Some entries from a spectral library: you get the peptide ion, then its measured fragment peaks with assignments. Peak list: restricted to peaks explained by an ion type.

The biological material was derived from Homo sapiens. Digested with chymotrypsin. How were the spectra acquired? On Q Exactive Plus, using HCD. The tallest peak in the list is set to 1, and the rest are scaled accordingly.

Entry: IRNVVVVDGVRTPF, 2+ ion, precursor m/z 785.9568
1301.727; I=0.11 "y12"
1088.614; I=0.11 "y10"
989.545; I=0.11 "y9"
895.533; I=0.90 "b8"
890.469; I=0.07 "y8"
777.452; I=0.25 "precursor-H2O++ isotope"
776.952; I=0.18 "precursor-H2O++"
676.377; I=1.00 "y6"
654.890; I=0.13 "b12++"
604.367; I=0.21 "b11++"
367.210; I=0.09 "b3-NH3"
270.193; I=0.08 "b2"
263.139; I=0.29 "y2"
253.165; I=0.16 "b2-NH3"
166.086; I=0.14 "y1"
120.081; I=0.15 "imm. F"
Confidence in the match: 99%

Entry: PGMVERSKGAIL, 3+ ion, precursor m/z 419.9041
1013.520; I=0.06 "b10"
580.827; I=0.41 "y11++"
563.806; I=0.11 "b11++"
552.315; I=0.07 "y10++"
507.263; I=0.40 "b10++"
501.281; I=1.00 "int ERSK"
471.744; I=0.12 "b9++"
462.739; I=0.11 "b9-H2O++"
443.234; I=0.06 "b8++"
286.122; I=0.10 "b3"
245.186; I=0.10 "y2"
155.081; I=0.30 "b2"
132.102; I=0.46 "y1"
127.087; I=0.11 "a2"
Confidence in the match: 99%